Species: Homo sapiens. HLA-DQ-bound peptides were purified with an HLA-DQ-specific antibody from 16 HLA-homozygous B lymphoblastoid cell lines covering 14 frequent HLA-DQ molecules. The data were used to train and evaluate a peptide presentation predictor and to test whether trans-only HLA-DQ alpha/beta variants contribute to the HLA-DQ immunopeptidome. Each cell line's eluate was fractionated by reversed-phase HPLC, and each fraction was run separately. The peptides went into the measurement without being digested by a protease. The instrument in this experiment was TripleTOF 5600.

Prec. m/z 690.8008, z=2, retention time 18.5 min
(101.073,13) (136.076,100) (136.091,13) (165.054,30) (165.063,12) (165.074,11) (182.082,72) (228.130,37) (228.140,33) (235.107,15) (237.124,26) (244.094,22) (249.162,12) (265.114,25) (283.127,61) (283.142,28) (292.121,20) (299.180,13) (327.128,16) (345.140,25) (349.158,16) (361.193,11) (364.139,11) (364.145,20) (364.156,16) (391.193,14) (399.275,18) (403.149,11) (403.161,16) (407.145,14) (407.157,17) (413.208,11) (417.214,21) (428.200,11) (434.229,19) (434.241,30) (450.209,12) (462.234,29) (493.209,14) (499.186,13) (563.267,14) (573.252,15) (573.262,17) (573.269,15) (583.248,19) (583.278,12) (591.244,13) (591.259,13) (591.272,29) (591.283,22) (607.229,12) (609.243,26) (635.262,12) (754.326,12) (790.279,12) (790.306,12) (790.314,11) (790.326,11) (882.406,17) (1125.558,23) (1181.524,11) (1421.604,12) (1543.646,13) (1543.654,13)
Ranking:
#1 GGIYAEYQDTTY 0.99
Mods: none
Chemical formula: C62H85N13O23
Bond coverage: 8 of 11
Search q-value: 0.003
Protein match: Cathepsin Z (CTSZ, Q9UBR2)
Residues: 227-238
Observed mass: 1379.587 Da
Residues the ladder does not order: G1-I3, D9-T10
Fragment assignments: {"136.076": "Y immonium", "182.082": "y1", "228.130": "b3", "265.114": "y2-18", "283.127": "y2", "327.128": "int QDT-18", "345.140": "int QDT", "364.145": "int YAE", "391.193": "b4", "462.234": "b5", "573.269": "b6-18", "591.272": "b6", "609.243": "y5-18", "754.326": "b7", "790.326": "y6", "882.406": "b8", "1181.524": "b11-18"}